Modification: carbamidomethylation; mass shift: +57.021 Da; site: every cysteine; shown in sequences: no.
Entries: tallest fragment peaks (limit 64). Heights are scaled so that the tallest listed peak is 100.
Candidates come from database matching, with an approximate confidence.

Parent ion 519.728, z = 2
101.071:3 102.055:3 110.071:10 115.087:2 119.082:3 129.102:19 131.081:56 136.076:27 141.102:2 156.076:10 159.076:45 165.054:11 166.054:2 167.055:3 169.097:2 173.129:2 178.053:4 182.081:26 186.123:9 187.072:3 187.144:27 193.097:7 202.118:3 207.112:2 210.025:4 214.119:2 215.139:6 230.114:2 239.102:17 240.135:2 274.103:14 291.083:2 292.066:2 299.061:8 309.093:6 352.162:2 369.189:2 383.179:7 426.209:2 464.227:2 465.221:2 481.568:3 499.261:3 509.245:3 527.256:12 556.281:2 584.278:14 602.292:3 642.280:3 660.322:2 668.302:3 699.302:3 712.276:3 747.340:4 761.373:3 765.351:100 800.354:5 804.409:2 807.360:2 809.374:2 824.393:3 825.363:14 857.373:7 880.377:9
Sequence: SADPRDGTGY
Probability: 0.99
PTMs: none; Chemical formula: C42H63N13O18; Monoisotopic mass: 1037.4414 Da; Share of listed intensity explained: 64%; Precursor neutral mass: 1037.441 Da; Stretches of unproven order: S1-A2
Fragment ions:
| m/z | ion |
|---|---|
| 182.081 | y1 |
| 239.102 | y2 |
| 668.302 | y6 |
| 765.351 | y7 |
| 383.179 | y7 2+ |
| 880.377 | y8 |
| 159.076 | b2 |
| 274.103 | b3 |
| 527.256 | b5 |
| 642.280 | b6 |
| 699.302 | b7 |
| 800.354 | b8 |
| 857.373 | b9 |
| 747.340 | y7-H2O |
| 509.245 | b5-H2O |
| 131.081 | a2 |
| 499.261 | a5 |
| 187.072 | internal-AD |
| 369.189 | internal-DPR |
| 426.209 | internal-PRDG |
| 584.278 | internal-PRDGTG |
| 136.076 | immonium Y |

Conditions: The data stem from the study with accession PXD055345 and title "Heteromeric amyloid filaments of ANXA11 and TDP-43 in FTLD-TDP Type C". The biological material was derived from Homo sapiens. Sarkosyl-insoluble filaments were extracted from cortex of individuals with FTLD-TDP Type C and analysed by chymotryptic peptide mass spectrometry. The aim was to identify the proteins that make up the filaments, including ANXA11 together with TDP-43. Runs are STAGE-tip peptide fractions from two individuals. The proteins were cleaved with chymotrypsin. Fragmentation was carried out by HCD, with Q Exactive Plus as the instrument.